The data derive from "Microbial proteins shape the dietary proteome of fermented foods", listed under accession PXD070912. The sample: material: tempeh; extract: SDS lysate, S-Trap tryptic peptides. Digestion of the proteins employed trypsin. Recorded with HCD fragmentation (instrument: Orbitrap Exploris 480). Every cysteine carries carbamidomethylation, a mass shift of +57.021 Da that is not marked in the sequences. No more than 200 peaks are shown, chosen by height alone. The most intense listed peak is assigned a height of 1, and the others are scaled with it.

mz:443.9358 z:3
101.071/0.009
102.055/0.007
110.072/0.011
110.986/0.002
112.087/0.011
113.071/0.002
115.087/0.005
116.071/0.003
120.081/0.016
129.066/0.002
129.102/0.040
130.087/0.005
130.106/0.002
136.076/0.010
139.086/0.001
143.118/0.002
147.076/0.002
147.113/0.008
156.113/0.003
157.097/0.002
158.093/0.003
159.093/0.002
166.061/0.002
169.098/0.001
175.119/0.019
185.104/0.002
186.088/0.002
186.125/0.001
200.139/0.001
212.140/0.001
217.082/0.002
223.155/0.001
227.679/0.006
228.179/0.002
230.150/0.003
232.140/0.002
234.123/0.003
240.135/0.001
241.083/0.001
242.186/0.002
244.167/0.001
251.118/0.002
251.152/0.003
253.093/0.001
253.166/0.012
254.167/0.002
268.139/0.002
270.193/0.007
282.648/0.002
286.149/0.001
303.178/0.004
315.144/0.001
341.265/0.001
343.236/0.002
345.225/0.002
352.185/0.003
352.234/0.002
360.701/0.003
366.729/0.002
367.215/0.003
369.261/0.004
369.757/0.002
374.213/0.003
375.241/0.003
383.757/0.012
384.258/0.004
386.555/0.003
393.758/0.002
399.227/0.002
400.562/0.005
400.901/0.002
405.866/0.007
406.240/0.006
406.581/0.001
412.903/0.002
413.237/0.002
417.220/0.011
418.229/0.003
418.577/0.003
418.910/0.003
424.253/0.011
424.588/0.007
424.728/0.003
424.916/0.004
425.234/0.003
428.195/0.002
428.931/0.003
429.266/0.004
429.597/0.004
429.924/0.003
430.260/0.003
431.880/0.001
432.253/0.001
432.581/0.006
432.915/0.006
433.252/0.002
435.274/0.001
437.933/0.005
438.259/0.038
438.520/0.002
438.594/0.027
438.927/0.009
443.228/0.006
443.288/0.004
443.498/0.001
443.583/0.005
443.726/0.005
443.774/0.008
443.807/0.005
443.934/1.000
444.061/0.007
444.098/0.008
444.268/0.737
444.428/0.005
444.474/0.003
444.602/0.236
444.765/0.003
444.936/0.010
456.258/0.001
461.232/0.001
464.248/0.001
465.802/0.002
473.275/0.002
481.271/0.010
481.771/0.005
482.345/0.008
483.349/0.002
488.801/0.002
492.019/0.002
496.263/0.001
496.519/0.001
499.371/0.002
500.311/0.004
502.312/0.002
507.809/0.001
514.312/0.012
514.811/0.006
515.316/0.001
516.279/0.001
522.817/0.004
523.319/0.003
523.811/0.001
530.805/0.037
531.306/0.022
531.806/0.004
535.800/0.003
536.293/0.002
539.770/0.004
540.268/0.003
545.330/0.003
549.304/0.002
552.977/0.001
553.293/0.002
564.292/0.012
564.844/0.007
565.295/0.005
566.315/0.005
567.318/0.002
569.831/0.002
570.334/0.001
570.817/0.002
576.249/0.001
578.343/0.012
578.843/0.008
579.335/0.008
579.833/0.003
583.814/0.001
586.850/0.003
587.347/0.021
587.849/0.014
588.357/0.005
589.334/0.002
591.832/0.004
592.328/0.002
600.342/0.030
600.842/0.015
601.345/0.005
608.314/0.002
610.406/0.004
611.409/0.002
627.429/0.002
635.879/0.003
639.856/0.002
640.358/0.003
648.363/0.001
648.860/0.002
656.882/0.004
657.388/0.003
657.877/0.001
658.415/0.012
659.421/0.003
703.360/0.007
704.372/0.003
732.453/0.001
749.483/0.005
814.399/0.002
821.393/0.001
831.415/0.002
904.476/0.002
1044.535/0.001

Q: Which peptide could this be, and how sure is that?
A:
#1 IRVLQRFNQR: almost certain

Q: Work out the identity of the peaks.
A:
101.071,Imm-Q
112.087,Imm-R-NH3
120.081,Imm-F
158.093,y1-NH3+
175.119,y1+
253.166,b2-NH3+
254.167,b2-NH3+ M+1
270.193,b2+
282.648,y4++
286.149,y2-NH3+
303.178,y2+
341.265,a3+
352.185,y5-NH3++
352.234,b3-NH3+
360.701,y5++
369.261,b3+
375.241,b6-NH3++
383.757,b6++
384.258,b6++ M+1
406.240,y9+++
417.220,y3+
424.728,y6++
437.933,p-H2O+++
438.259,p-NH3+++
438.594,p-NH3+++ M+1
438.927,p-NH3+++ M+2
443.934,p+++
444.268,p+++ M+1
444.602,p+++ M+2
444.936,p+++ M+3
481.271,y7++
481.771,y7++ M+1
482.345,b4+
483.349,b4+ M+1
514.312,b8++
514.811,b8++ M+1
515.316,b8++ M+2
530.805,y8++
531.306,y8++ M+1
531.806,y8++ M+2
564.292,y4+
565.295,y4+ M+1
569.831,b9-NH3++
570.334,b9-NH3++ M+1
578.343,b9++
578.843,b9++ M+1
600.342,y9-NH3++
600.842,y9-NH3++ M+1
601.345,y9-NH3++ M+2
610.406,b5+
611.409,b5+ M+1
703.360,y5-NH3+
749.483,b6-NH3+
831.415,y6-NH3+